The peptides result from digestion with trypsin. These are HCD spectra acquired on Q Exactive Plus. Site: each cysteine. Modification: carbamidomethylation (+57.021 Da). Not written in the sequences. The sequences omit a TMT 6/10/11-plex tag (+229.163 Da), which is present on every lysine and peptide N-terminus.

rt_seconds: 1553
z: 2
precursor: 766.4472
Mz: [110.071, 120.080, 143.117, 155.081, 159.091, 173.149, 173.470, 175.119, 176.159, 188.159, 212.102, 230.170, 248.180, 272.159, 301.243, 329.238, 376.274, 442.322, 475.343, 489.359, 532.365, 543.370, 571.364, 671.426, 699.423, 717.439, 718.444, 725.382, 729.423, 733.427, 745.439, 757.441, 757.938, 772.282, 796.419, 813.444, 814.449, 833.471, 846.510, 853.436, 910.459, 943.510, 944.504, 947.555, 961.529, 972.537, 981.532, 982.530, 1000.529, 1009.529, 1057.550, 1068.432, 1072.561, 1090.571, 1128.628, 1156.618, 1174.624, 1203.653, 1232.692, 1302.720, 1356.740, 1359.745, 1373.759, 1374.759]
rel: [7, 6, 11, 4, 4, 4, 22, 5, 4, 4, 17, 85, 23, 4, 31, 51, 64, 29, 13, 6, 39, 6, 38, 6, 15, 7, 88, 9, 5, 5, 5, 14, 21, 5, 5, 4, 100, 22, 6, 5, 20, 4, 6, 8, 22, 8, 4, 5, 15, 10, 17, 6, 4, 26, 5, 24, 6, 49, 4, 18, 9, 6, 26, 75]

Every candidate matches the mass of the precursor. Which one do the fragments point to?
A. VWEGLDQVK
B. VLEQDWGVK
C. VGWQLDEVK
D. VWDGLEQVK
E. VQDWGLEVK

B - VLEQDWGVK.

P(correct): 99%
Annotated peaks: 159.09 (imm(W)); 230.17 (intact tag); 301.24 (a1); 329.24 (b1); 376.27 (y1); 442.32 (b2); 475.34 (y2); 532.37 (y3); 543.37 (a3); 571.36 (b3); 671.43 (a4); 699.42 (b4); 718.44 (y4); 757.44 (parent-H2O²⁺); 757.94 (parent-NH3²⁺); 814.45 (b5); 833.47 (y5); 943.51 (y6-H2O); 944.50 (y6-NH3); 961.53 (y6); 972.54 (a6); 1000.53 (b6); 1057.55 (b7); 1072.56 (y7-H2O); 1090.57 (y7); 1128.63 (a8); 1156.62 (b8); 1203.65 (y8)